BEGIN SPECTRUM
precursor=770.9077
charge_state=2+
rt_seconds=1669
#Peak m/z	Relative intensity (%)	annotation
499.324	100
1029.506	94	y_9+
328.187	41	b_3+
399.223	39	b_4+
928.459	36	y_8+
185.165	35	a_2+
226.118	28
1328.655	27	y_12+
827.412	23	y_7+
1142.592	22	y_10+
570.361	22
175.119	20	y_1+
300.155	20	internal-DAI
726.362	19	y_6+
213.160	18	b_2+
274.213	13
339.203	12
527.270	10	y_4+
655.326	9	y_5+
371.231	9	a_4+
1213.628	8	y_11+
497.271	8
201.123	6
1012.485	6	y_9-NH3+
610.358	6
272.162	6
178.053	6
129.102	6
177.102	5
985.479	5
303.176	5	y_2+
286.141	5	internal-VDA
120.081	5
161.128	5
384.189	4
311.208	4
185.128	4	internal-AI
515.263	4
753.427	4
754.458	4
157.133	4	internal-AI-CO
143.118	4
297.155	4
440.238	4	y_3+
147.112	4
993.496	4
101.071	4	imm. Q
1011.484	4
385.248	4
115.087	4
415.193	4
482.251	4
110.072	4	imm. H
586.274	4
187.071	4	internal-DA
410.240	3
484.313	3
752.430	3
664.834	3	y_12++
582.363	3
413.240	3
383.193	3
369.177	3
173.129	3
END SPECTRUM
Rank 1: IVDAITTTAQSHQR
Estimated confidence: 0.99
Other contenders: -
Modifications: none
Matched intensity: 60%

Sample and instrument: Organism: Homo sapiens. The sample: material: liver tissue; method: LC-MS/MS, Q Exactive HF. Method used for fragmentation: HCD.